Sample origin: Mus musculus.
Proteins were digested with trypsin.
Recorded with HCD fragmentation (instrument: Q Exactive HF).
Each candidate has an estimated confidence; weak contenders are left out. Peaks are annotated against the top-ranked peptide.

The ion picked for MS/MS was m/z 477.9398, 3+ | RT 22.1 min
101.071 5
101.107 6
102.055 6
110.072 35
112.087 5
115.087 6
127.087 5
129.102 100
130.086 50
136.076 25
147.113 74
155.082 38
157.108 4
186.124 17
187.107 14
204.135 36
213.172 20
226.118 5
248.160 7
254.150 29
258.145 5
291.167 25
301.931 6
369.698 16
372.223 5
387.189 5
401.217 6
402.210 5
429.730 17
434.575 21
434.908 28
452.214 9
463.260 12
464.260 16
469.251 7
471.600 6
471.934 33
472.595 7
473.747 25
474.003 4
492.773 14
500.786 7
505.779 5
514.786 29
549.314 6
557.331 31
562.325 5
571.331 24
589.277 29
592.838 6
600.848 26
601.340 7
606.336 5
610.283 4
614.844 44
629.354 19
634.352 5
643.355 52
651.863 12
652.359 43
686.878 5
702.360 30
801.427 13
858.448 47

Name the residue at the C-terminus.
It is lysine (K).

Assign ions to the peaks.
K immonium (101.107), R-NH3 immonium (112.087), y1-H2O (129.102), y1-NH3 (130.086), y1 (147.113), y2-H2O (186.124), y2-NH3 (187.107), y2 (204.135), int LSG (258.145), y3 (291.167), b4 (402.210), b9++ (464.260), precursor-H2O+++ (471.934), b10-H2O++ (505.779), b10++ (514.786), b11-H2O++ (562.325), b11++ (571.331), b12-NH3++ (606.336), b12++ (614.844), b6 (629.354), b13-H2O++ (634.352), b13++ (643.355)

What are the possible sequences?
RASSARANITLSGK
Probability correct: 99%
Not ruled out: nothing close

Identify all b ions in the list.
b4, b6, b9, b10, b11, b12 and b13.